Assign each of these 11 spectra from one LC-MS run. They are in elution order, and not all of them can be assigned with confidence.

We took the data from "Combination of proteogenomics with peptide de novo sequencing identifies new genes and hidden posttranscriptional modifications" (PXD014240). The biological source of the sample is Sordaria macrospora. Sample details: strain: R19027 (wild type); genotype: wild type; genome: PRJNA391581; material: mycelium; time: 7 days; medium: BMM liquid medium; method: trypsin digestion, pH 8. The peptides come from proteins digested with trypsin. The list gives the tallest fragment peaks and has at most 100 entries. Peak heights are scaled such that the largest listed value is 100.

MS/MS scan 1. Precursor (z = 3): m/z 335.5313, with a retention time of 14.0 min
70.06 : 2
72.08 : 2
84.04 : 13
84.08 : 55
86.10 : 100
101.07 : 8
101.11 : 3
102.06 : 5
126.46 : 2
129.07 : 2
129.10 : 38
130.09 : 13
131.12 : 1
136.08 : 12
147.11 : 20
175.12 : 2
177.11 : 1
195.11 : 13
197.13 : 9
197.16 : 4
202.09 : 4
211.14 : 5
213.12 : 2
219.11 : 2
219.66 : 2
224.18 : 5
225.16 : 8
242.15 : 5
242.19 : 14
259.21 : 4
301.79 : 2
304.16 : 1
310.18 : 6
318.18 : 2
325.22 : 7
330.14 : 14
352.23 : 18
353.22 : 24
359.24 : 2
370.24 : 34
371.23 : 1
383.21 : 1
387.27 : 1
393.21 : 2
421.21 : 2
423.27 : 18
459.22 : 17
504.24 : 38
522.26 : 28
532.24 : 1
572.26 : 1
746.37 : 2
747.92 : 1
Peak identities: imm(E-H2O) at 84.04, imm(K-NH3) at 84.08, imm(L/I) at 86.10, imm(Q) at 101.07, a1+ at 101.11, imm(E) at 102.06, y1-H2O+ at 129.10, y1-NH3+ at 130.09, imm(Y) at 136.08, y1+ at 147.11, b3-NH3++ at 177.11, b2-H2O+ at 224.18, b2-NH3+ at 225.16, LQ internal at 242.15, b2+ at 242.19, y2+ at 310.18, b3-H2O+ at 352.23, b3-NH3+ at 353.22, b3+ at 370.24, y3+ at 393.21, y4-H2O+ at 504.24, y4+ at 522.26, y6-NH3+ at 746.37
Candidate sequences:
1. KLQIET[Dehydrated]YK - 0.70
2. KLQIE[Dehydrated]TYK - 0.20
Same sequence; the site is what is uncertain.

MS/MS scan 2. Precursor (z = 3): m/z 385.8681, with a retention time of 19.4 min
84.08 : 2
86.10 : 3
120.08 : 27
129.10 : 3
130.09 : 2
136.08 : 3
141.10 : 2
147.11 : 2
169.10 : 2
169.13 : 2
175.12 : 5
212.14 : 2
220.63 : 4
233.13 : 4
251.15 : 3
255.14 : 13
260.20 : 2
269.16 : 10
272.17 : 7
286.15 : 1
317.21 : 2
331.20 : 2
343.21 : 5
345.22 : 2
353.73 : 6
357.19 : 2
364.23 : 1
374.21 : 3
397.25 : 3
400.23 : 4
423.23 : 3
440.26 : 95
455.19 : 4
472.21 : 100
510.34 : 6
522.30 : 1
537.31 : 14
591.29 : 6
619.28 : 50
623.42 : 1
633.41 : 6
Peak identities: imm(F) at 120.08, PA-CO internal at 141.10, PA internal at 169.10, y1+ at 175.12, y4++ at 220.63, y2-NH3+ at 255.14, y5++ at 269.16, y2+ at 272.17, b2+ at 286.15, y3+ at 343.21, b3+ at 357.19, y4-NH3+ at 423.23, y4+ at 440.26, b4-NH3+ at 455.19, b4+ at 472.21, y5+ at 537.31, a5+ at 591.29, b5+ at 619.28
Candidate sequences:
1. READFPPAPR - 0.99

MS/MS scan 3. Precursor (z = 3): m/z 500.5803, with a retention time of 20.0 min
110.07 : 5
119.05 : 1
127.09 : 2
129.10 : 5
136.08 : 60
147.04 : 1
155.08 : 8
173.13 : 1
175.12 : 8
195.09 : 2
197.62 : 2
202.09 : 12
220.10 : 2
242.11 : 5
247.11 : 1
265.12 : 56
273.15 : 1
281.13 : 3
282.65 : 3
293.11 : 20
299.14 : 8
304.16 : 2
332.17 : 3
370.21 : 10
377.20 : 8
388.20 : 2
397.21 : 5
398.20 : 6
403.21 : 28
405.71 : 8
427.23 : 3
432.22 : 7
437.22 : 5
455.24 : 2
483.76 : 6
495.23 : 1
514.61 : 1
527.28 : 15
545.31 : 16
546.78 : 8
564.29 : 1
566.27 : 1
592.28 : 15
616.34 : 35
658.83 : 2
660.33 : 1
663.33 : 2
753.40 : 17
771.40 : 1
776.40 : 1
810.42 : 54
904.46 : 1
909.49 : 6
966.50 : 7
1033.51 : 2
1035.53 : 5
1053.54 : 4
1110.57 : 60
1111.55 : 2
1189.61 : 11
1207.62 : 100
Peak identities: PG-CO internal at 127.09, imm(Y) at 136.08, PG internal at 155.08, y1+ at 175.12, GH internal at 195.09, PGS internal at 242.11, a2+ at 265.12, y4++ at 273.15, b2+ at 293.11, PGSG internal at 299.14, y2+ at 304.16, y6++ at 377.20, PGSGV internal at 398.20, y12+++ at 403.21, y7++ at 405.71, y3+ at 432.22, y9++ at 483.76, y10++ at 527.28, y4+ at 545.31, y11-H2O++ at 546.78, y5+ at 616.34, y6+ at 753.40, y7+ at 810.42, y8+ at 909.49, y9+ at 966.50, y10-H2O+ at 1035.53, y10+ at 1053.54, y11+ at 1110.57, y12-H2O+ at 1189.61, y12+ at 1207.62
Candidate sequences:
1. YEPGSGVGHALQER - 0.99

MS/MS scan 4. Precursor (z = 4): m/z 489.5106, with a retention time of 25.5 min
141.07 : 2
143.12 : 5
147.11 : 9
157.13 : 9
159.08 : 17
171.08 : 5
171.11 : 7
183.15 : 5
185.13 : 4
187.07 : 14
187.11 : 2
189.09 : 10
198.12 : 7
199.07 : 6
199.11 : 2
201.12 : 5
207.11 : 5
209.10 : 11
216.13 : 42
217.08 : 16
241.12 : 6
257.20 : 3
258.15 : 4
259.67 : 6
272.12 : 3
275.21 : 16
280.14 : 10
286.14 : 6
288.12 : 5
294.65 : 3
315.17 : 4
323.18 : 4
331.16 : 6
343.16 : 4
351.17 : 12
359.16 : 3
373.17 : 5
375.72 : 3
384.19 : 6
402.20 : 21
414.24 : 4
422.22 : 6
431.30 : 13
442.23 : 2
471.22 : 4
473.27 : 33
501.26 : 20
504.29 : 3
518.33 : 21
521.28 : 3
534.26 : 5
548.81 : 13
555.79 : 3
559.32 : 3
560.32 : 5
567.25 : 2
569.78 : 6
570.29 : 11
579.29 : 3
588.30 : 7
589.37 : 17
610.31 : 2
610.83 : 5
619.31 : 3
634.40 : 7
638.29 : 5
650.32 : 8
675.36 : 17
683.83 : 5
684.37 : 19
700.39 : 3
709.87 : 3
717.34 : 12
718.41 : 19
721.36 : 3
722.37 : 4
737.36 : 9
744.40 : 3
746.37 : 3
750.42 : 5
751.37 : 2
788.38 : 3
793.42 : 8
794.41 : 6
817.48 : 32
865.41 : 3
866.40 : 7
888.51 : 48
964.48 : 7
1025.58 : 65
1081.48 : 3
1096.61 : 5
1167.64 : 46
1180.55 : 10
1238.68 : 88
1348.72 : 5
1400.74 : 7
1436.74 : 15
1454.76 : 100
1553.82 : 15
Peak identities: AS-H2O internal at 141.07, AV-CO internal at 143.12, y1+ at 147.11, AS internal at 159.08, AV internal at 171.11, N[Deamidated]A internal at 187.07, VS internal at 187.11, SE-CO internal at 189.09, b2-H2O+ at 198.12, SE-H2O internal at 199.07, b2-NH3+ at 199.11, AH internal at 209.10, b2+ at 216.13, SE internal at 217.08, y2-H2O+ at 257.20, AVS internal at 258.15, y5++ at 259.67, EAA internal at 272.12, y2+ at 275.21, AAH internal at 280.14, b6-NH3++ at 286.14, SEA internal at 288.12, b6++ at 294.65, KN[Deamidated]A internal at 315.17, b3+ at 331.16, EAAA internal at 343.16, N[Deamidated]AVS internal at 373.17, b4-H2O+ at 384.19, b4+ at 402.20, KN[Deamidated]AV internal at 414.24, y4+ at 431.30, a5+ at 473.27, b5+ at 501.26, y10-H2O++ at 504.29, y5+ at 518.33, b11++ at 534.26, y11++ at 548.81, b12++ at 569.78, b6-H2O+ at 570.29, b6+ at 588.30, y6+ at 589.37, b13-H2O++ at 610.31, y13-H2O++ at 610.83, b13++ at 619.31, y14-H2O++ at 675.36, b14++ at 683.83, y14++ at 684.37, y7-H2O+ at 700.39, b7+ at 717.34, y7+ at 718.41, b8+ at 788.38, y8+ at 817.48, y9+ at 888.51, y10+ at 1025.58, y11+ at 1096.61, y12+ at 1167.64, y13+ at 1238.68, y15-H2O+ at 1436.74, y15+ at 1454.76, y16+ at 1553.82
Candidate sequences:
1. SKN[Deamidated]AVSEAAAHAVEASGVKK - 0.99

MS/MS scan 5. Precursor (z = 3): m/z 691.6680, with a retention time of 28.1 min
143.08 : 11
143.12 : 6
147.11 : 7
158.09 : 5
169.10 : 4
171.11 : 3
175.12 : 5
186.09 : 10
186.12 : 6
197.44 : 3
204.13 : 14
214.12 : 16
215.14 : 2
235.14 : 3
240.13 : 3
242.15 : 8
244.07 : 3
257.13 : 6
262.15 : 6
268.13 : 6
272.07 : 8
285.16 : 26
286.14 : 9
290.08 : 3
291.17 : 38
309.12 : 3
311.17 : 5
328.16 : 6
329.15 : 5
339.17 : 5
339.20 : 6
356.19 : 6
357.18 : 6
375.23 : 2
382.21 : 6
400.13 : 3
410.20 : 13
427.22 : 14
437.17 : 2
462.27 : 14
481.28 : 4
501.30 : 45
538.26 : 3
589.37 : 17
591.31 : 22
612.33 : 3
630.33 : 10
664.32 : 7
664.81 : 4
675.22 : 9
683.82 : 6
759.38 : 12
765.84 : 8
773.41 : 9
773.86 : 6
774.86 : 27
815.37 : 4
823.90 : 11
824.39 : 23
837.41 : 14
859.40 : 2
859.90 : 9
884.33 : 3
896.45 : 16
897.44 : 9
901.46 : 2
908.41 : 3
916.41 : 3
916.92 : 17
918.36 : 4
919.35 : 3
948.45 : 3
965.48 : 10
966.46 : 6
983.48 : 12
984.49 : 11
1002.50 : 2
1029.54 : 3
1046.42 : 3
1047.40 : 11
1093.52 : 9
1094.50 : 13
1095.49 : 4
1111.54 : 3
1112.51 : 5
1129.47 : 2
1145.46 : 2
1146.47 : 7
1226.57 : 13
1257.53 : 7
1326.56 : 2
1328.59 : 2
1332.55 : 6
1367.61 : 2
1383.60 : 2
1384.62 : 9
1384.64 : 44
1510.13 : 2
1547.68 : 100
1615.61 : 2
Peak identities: AV-CO internal at 143.12, y1+ at 147.11, NA-CO internal at 158.09, AV internal at 171.11, NA internal at 186.09, y2-H2O+ at 186.12, y2+ at 204.13, VN internal at 214.12, b3+ at 242.15, AVN internal at 285.16, y3+ at 291.17, b4-NH3+ at 339.17, b4+ at 356.19, b5-NH3+ at 410.20, b5+ at 427.22, YGTN[Deamidated] internal at 437.17, y5+ at 501.30, y6-H2O+ at 612.33, y6+ at 630.33, y12++ at 664.32, y13-H2O++ at 683.82, y7+ at 759.38, y14-NH3++ at 765.84, y15-NH3++ at 815.37, y15++ at 823.90, y16++ at 859.40, y8+ at 896.45, y17++ at 916.41, y9-H2O+ at 965.48, y9-NH3+ at 966.46, y9+ at 983.48, y10-H2O+ at 1093.52, y10-NH3+ at 1094.50, y10+ at 1111.54, y11+ at 1226.57, y13-NH3+ at 1367.61, y13+ at 1384.64, y14+ at 1547.68
Candidate sequences:
1. AAVNAVYGTN[Deamidated]QSHEEPISGK - 0.90
2. AAVNAVYGTNQ[Deamidated]SHEEPISGK - 0.10
Same sequence; the site is what is uncertain.

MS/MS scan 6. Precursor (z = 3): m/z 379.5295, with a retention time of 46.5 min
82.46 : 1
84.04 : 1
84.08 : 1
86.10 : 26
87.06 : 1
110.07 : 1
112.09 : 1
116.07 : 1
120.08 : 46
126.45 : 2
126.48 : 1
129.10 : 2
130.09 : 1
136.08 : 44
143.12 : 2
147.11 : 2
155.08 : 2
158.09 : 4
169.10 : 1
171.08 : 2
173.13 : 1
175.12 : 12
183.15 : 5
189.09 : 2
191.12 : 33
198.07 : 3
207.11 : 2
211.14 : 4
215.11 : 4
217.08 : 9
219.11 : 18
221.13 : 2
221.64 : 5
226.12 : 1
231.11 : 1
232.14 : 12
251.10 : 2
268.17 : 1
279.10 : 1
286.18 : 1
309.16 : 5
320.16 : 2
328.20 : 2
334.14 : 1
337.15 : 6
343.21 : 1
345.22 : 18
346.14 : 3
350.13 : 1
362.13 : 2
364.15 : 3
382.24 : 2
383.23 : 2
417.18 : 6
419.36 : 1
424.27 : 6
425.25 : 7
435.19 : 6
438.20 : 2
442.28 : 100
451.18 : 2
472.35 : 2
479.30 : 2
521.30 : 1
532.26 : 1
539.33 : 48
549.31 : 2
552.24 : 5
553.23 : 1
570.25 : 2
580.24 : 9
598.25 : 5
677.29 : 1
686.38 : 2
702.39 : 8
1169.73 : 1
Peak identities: imm(L/I) at 86.10, imm(R-NH3) at 112.09, imm(F) at 120.08, imm(Y) at 136.08, y1-NH3+ at 158.09, y1+ at 175.12, PL-CO internal at 183.15, TD-CO internal at 189.09, a2+ at 191.12, PL internal at 211.14, y2-NH3+ at 215.11, TD internal at 217.08, b2+ at 219.11, y4++ at 221.64, y2+ at 232.14, DY-CO internal at 251.10, PLG internal at 268.17, DY internal at 279.10, b3+ at 320.16, y3-NH3+ at 328.20, y3+ at 345.22, FTD-H2O internal at 346.14, FTD internal at 364.15, b4-H2O+ at 417.18, y4-H2O+ at 424.27, y4-NH3+ at 425.25, b4+ at 435.19, y4+ at 442.28, y5+ at 539.33, a5+ at 570.25, b5-H2O+ at 580.24, b5+ at 598.25, b6-H2O+ at 677.29, y6+ at 702.39
Candidate sequences:
1. AFTDYPPLGR - 0.99

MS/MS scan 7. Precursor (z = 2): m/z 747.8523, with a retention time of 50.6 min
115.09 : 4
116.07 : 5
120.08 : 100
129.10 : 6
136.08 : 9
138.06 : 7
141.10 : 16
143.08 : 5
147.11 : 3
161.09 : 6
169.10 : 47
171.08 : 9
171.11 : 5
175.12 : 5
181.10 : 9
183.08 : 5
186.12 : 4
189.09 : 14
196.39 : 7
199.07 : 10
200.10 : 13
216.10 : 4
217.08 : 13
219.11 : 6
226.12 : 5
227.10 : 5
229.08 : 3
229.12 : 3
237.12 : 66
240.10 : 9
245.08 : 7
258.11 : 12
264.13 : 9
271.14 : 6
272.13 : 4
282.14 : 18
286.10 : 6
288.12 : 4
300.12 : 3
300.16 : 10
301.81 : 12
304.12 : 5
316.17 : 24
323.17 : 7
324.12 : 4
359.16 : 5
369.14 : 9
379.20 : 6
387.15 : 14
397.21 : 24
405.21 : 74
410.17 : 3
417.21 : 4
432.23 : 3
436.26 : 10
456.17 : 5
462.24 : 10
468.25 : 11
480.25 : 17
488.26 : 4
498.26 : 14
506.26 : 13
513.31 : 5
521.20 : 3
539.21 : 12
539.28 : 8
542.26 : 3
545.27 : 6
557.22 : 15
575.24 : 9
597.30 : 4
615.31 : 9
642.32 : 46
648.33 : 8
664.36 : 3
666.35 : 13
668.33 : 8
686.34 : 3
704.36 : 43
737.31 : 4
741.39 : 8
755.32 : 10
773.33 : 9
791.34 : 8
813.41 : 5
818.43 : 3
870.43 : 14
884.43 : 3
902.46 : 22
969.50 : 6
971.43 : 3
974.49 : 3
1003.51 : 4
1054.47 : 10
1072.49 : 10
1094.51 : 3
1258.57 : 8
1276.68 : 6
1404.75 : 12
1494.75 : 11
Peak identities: imm(F) at 120.08, a2+ at 161.09, b2-H2O+ at 171.08, b2+ at 189.09, y2-H2O+ at 219.11, y2+ at 237.12, b3-H2O+ at 258.11, TPT-H2O internal at 282.14, SES-H2O internal at 286.10, TPT internal at 300.16, SES internal at 304.12, PAF internal at 316.17, b4-H2O+ at 387.15, TPTP internal at 397.21, y4+ at 405.21, TPAF internal at 417.21, PTTPA internal at 468.25, PTPTT internal at 498.26, y5+ at 506.26, b6-H2O+ at 575.24, PTTPAF internal at 615.31, y7+ at 704.36, b8-H2O+ at 773.33, b8+ at 791.34, y9+ at 902.46, b10-H2O+ at 971.43, y10+ at 1003.51, b11-H2O+ at 1072.49, b13+ at 1258.57
Candidate sequences:
1. STSESTPTPTTPAFA - 0.99

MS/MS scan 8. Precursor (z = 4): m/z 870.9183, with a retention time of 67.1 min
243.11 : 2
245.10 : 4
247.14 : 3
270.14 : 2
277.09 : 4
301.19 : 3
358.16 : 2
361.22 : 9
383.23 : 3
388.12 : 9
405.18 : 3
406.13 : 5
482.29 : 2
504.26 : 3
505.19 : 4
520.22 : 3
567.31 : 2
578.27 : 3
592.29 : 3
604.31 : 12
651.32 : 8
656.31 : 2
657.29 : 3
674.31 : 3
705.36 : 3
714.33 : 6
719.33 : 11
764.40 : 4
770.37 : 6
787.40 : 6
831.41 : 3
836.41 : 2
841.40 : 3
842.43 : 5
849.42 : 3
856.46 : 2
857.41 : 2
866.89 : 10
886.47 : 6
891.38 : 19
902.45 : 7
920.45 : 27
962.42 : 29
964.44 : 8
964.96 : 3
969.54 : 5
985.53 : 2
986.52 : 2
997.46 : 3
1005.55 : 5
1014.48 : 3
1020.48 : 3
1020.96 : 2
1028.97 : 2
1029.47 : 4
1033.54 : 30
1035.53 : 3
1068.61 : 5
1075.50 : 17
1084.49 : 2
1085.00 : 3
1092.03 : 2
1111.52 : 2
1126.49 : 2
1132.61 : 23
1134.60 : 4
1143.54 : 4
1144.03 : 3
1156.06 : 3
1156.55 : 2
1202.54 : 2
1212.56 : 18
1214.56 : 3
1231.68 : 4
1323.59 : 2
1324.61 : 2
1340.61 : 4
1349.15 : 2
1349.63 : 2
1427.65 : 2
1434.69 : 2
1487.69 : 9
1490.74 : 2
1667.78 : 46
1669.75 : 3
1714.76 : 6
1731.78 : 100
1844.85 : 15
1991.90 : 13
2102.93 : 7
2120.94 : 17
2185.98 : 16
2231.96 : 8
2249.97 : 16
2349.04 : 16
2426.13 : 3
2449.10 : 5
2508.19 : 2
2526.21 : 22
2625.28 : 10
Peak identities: M[Oxidation]P internal at 245.10, b2+ at 247.14, PTA internal at 270.14, EM[Oxidation] internal at 277.09, VEE internal at 358.16, y3+ at 361.22, PTAI internal at 383.23, KEM[Oxidation] internal at 405.18, PTAIV internal at 482.29, y5+ at 604.31, b5+ at 651.32, y6+ at 719.33, b7-H2O+ at 831.41, b7+ at 849.42, b8-CH4SO+ at 856.46, y8+ at 891.38, b8-H2O+ at 902.45, b8+ at 920.45, y9+ at 962.42, b9-CH4SO+ at 969.54, a9+ at 1005.55, b9+ at 1033.54, b10-CH4SO+ at 1068.61, y10+ at 1075.50, b10+ at 1132.61, y11+ at 1212.56, b11+ at 1231.68, y12-NH3+ at 1323.59, y12+ at 1340.61, y13+ at 1487.69, y17+ at 1991.90, y18-H2O+ at 2102.93, y18+ at 2120.94, y19-H2O+ at 2231.96, y19+ at 2249.97, y20+ at 2349.04
Candidate sequences:
1. FVKEM[Oxidation]PTAIVVEEM[Dioxidation]IPMFQHLAGDDQDSVR - 0.45
2. FVKEM[Oxidation]PTAIVVEEMIPM[Dioxidation]FQHLAGDDQDSVR - 0.45
3. other - 0.10
Same sequence; the site is what is uncertain.

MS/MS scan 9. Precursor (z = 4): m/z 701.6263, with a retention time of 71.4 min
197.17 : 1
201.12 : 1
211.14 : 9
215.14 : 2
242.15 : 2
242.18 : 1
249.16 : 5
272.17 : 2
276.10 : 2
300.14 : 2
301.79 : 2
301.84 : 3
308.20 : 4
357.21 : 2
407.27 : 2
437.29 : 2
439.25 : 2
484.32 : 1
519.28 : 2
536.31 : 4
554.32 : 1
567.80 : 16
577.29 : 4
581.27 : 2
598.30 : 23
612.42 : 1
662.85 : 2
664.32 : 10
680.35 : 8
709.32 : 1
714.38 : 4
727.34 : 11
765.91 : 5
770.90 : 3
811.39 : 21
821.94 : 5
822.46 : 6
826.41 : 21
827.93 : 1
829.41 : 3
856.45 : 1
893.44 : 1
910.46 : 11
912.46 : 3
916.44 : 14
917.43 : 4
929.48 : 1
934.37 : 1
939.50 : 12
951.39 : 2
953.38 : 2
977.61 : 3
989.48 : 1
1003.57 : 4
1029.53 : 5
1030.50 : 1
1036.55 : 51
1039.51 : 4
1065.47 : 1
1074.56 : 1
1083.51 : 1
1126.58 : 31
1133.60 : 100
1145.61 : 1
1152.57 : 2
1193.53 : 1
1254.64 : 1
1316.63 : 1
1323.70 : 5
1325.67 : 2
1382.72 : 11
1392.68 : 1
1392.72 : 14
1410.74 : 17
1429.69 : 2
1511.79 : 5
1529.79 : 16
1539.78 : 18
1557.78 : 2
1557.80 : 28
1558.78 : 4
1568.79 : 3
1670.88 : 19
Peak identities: IP internal at 211.14, LGA internal at 242.15, b2+ at 242.18, IPP internal at 308.20, b3+ at 357.21, PPLV internal at 407.27, PLVE internal at 439.25, PPLVE internal at 536.31, y4-NH3+ at 581.27, y4+ at 598.30, y5-H2O+ at 709.32, y5+ at 727.34, b15-NH3++ at 770.90, y6+ at 826.41, y7+ at 939.50, y8+ at 1036.55, y9+ at 1133.60, b13+ at 1323.70, b14-H2O+ at 1392.72, b14+ at 1410.74, b15-H2O+ at 1539.78, b15+ at 1557.80, b16+ at 1670.88
Candidate sequences:
1. KIN[Deamidated]GATNRPELGASFIPPLVEPYYR - 0.95

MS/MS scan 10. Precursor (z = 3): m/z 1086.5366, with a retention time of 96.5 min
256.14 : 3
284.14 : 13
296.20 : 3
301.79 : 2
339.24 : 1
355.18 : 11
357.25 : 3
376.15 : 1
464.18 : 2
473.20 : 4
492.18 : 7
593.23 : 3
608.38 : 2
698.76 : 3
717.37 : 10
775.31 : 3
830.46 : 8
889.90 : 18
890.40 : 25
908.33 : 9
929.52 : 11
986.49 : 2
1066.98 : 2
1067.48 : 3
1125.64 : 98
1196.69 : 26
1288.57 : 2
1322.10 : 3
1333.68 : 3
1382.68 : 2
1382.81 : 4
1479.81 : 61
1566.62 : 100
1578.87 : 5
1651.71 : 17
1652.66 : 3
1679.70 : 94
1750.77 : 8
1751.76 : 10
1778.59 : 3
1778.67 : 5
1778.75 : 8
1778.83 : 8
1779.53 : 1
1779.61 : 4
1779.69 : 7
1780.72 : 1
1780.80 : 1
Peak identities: PW internal at 284.14, PWA internal at 355.18, b5+ at 492.18, b6+ at 593.23, b13++ at 698.76, y7+ at 717.37, b8-H2O+ at 775.31, y8+ at 830.46, b17++ at 889.90, b17++ isotope at 890.40, b9+ at 908.33, y9+ at 929.52, b20++ at 1066.98, b20++ isotope at 1067.48, y11+ at 1125.64, y12+ at 1196.69, y14+ at 1479.81, b15+ at 1566.62, y15+ at 1578.87, a16+ at 1651.71, b16+ at 1679.70, a17+ at 1750.77, b17+ at 1778.75
Candidate sequences:
1. [Glu->pyro-Glu]-EGEGHTAEDGRDC[Carbamidomethyl]LGIVPWAPVVLGAAELEK - 0.35
2. other - 0.65

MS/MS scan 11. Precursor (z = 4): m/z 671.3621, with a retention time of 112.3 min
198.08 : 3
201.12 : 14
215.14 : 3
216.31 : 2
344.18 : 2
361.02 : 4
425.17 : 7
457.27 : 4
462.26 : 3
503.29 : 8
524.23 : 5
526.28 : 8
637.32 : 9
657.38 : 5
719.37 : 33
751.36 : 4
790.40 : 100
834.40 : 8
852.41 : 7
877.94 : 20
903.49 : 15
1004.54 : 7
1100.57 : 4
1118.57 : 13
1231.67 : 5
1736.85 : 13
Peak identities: b2+ at 201.12, IT internal at 215.14, ITE internal at 344.18, PPDD internal at 425.17, IITE internal at 457.27, y4+ at 503.29, PPDDV internal at 524.23, b5-H2O+ at 526.28, PPDDVI internal at 637.32, b6+ at 657.38, y6+ at 719.37, y7+ at 790.40, y16++ at 877.94, y8+ at 903.49, y9+ at 1004.54, y10-H2O+ at 1100.57, y10+ at 1118.57, y11+ at 1231.67, y16-H2O+ at 1736.85
Candidate sequences:
1. SIITELLGTPPDDVINTIASENTLR - 0.90